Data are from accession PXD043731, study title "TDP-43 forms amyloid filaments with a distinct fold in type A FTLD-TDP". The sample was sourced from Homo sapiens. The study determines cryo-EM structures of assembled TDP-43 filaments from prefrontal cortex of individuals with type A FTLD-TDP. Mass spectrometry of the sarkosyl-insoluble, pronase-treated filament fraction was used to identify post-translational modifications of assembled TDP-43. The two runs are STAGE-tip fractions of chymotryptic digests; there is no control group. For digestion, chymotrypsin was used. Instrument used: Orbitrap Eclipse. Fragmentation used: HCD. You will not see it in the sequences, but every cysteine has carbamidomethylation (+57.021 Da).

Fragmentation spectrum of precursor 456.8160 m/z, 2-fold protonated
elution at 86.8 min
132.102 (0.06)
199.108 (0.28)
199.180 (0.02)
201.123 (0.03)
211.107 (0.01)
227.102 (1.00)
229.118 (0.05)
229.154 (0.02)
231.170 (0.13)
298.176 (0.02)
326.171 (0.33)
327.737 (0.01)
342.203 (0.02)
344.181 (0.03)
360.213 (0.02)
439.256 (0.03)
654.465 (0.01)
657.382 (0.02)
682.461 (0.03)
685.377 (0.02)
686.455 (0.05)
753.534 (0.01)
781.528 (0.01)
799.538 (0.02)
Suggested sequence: ILVRLSVL (45%); alternatively IISRLVVL (30%); alternatively LLSVLRVI (10%)
The evidence is split between these peptides.
Neutral mass: 911.617 Da
Identified fragments (top candidate):
132.10  y(1)
199.18  a(2)
231.17  y(2)
654.47  a(6)
682.46  b(6)
686.46  y(6)
753.53  a(7)
781.53  b(7)
799.54  y(7)